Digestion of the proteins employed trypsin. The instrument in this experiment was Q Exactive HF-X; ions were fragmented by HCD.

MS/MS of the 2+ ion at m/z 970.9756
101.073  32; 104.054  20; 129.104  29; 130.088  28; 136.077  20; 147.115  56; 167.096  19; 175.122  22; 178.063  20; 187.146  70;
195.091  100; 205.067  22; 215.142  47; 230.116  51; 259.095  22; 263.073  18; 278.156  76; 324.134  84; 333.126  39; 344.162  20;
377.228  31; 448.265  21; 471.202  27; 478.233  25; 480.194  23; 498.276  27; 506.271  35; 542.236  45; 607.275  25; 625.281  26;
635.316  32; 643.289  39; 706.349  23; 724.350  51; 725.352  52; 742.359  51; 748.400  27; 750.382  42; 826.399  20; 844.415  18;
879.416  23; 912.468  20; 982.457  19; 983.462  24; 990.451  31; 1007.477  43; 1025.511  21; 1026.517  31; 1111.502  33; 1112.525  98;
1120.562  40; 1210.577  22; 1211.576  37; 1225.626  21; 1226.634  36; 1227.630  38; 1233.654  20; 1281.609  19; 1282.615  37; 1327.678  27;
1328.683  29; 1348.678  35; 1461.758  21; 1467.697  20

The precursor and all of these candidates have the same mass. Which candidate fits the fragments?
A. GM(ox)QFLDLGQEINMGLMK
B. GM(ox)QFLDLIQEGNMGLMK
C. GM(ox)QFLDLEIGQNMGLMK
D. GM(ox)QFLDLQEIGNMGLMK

Final answer: B, GM(ox)QFLDLIQEGNMGLMK. How many b and y ions match? 10 for A, 12 for B, 10 for C and 10 for D.

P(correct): 0.90
Labelled peaks: [(147.115, "y1"), (278.156, "y2"), (448.265, "y4"), (879.416, "y8"), (1007.477, "y9"), (1120.562, "y10"), (1233.654, "y11"), (1348.678, "y12"), (1461.758, "y13"), (205.067, "b2"), (333.126, "b3"), (480.194, "b4"), (129.104, "y1-H2O"), (130.088, "y1-NH3"), (990.451, "y9-NH3"), (101.073, "Q immonium"), (104.054, "M immonium")]
Likely interfering peptide: TLEEGQAVEFEVETSDR (2+, m/z 969.95): y1 175.122, b2 215.142, y4 478.233, y5 607.275, y6 706.349, y8 982.457, y9 1111.502, y10 1210.577, y11 1281.609